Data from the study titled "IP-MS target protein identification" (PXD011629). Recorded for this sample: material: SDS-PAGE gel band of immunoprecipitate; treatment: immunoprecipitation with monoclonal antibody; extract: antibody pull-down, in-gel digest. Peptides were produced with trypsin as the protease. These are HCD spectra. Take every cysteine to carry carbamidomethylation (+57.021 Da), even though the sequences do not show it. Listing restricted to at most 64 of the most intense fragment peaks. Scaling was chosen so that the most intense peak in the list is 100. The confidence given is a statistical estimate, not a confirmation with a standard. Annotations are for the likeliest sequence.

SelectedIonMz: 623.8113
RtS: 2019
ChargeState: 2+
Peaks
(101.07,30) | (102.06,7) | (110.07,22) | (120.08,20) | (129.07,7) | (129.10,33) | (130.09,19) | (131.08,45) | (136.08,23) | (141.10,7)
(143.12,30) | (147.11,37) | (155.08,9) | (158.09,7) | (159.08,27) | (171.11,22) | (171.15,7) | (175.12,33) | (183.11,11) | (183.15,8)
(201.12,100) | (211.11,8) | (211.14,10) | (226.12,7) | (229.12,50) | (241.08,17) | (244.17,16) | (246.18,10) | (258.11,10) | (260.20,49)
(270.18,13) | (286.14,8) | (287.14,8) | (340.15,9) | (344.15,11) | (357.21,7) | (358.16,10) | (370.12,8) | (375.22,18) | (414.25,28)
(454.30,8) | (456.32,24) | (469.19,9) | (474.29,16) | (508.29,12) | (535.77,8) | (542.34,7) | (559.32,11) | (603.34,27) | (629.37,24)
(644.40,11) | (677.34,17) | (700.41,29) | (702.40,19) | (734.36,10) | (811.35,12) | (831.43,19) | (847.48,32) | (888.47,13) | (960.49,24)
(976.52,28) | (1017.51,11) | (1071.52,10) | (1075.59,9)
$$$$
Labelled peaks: 147.11 y1, 260.20 y2, 375.22 y3, 474.29 y4, 603.34 y5, 702.40 y6, 960.49 y8, 159.08 b2, 287.14 b3, 129.10 y1-H2O, 130.09 y1-NH3, 357.21 y3-H2O, 1071.52 y9-NH3, 535.77 y9-H2O++, 131.08 a2, 340.15 internal EEV-H2O, 344.15 internal EVD, 358.16 internal EEV, 101.07 imm. Q, 102.06 imm. E
Putative IDs:
1) SAQEEVEVDIK: high, 99%
Modified residues: none; Molecular formula: C52H87N13O22; Monoisotopic mass: 1245.6089 Da; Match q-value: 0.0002
Looks chimeric with: GIVEFASKPAAR (2+, m/z 623.35): 171.11 b2, 175.12 y1, 270.18 b3, 414.25 y4, 542.34 y5, 629.37 y6, 700.41 y7, 847.48 y8, 976.52 y9, 1075.59 y10